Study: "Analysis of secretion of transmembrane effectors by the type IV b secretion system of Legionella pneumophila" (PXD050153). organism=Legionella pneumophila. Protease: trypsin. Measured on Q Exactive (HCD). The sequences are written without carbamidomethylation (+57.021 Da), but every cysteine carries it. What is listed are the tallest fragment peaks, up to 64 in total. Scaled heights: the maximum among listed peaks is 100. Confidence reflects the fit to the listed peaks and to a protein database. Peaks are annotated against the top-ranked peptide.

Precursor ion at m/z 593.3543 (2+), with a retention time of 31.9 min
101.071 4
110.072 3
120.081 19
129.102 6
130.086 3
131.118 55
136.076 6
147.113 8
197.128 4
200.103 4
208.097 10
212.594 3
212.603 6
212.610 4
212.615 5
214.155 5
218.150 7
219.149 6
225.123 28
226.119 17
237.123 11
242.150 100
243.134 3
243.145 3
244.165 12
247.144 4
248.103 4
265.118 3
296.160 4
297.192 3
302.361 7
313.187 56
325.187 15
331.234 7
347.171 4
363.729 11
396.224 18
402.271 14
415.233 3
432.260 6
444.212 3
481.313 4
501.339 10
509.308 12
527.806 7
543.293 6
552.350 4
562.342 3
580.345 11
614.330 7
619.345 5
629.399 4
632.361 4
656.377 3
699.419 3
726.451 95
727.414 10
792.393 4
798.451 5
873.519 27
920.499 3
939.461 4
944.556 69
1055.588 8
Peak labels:
147.11  y1 +K
218.15  y2 +A
331.23  y3 +L
402.27  y4 +A
501.34  y5 +V
629.40  y6 +Q
726.45  y7 +P
363.73  y7^2+
873.52  y8 +F
944.56  y9 +A
242.15  b2 +LQ
313.19  b3 +A
129.10  y1-H2O
130.09  y1-NH3
1055.59  y10-NH3
225.12  b2-NH3
296.16  b3-NH3
214.16  a2
200.10  QA internal
226.12  PQ internal
325.19  PQV internal
347.17  QAF internal
396.22  PQVA internal
509.31  PQVAL internal
580.35  PQVALA internal
101.07  imm. Q
120.08  imm. F
Peptide call: LQAFPQVALAK (firm)
Mods: none
Chemical formula: C56H92N14O14
Theoretical neutral mass: 1184.6917 Da
Precursor mass error: +1.9 ppm
Matched intensity: 71%
Neutral mass: 1184.694 Da
Residues whose order the peaks leave open: L1-Q2